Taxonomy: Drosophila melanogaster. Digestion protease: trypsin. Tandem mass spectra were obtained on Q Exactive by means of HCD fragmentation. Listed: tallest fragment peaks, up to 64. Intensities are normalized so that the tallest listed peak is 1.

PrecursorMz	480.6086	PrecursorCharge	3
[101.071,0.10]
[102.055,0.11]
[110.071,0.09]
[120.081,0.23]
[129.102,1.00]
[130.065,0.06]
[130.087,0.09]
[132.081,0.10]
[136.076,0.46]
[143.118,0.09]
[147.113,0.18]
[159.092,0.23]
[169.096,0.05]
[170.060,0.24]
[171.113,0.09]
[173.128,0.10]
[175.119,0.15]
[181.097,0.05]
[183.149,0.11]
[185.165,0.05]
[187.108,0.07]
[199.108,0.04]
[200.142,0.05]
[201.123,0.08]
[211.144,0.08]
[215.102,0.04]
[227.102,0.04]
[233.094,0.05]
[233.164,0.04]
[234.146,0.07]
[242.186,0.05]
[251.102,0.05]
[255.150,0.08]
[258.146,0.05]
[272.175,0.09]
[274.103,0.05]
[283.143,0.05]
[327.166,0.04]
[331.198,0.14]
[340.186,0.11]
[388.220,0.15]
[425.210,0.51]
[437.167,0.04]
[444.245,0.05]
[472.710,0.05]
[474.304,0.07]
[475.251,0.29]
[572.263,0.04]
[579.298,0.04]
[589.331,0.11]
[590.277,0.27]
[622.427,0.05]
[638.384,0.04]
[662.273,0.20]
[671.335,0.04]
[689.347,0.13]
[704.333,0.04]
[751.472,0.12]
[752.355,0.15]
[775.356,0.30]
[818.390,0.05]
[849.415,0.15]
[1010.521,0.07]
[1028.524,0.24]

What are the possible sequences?
LGLKPLEVDSGPSK (confidence 0.99)

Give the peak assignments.
102.055 [E immonium], 129.102 [y1-18], 130.087 [y1-17], 143.118 [a2], 147.113 [y1], 171.113 [b2], 234.146 [y2], 331.198 [y3], 340.186 [int(PLE)], 388.220 [y4], 475.251 [y5], 572.263 [y6-18], 590.277 [y6], 622.427 [b6], 671.335 [y7-18], 689.347 [y7], 751.472 [b7], 818.390 [y8], 1010.521 [y10-18], 1028.524 [y10]

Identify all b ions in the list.
b2, b6 and b7.